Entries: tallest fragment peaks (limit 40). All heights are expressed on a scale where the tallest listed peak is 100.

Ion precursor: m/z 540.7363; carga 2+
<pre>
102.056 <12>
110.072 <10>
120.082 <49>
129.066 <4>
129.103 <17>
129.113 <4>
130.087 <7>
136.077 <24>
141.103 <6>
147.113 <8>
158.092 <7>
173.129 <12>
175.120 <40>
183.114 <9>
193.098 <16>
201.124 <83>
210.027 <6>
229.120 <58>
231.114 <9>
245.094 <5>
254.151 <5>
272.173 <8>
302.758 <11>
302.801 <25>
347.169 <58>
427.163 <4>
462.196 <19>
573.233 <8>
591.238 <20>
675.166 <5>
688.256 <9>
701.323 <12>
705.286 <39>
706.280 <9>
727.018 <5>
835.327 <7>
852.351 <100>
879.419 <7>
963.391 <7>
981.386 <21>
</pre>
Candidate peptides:
* VEFNEDGDR (99%)
Modifications: none | Monoisotopic mass: 1079.4520 Da | Cleavages seen: 7 of 8 | Neutral mass: 1079.458 Da | Order not fixed by the main ion series: G7-D8
Fragment annotation:
  852.351 y7
  201.124 a2
  229.120 b2
  347.169 y3
  120.082 immonium F
  175.120 y1
  705.286 y6
  981.386 y8
  591.238 y5
  462.196 y4
  102.056 immonium E
  688.256 y6-17
  573.233 y5-18
  158.092 y1-17
  963.391 y8-18
  835.327 y7-17
  129.113 immonium R

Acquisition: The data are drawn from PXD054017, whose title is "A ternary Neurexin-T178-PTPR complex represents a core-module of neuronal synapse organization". Species listed for the study: Mus musculus and Rattus norvegicus. Proteins were subjected to digestion with trypsin. Acquired with HCD fragmentation.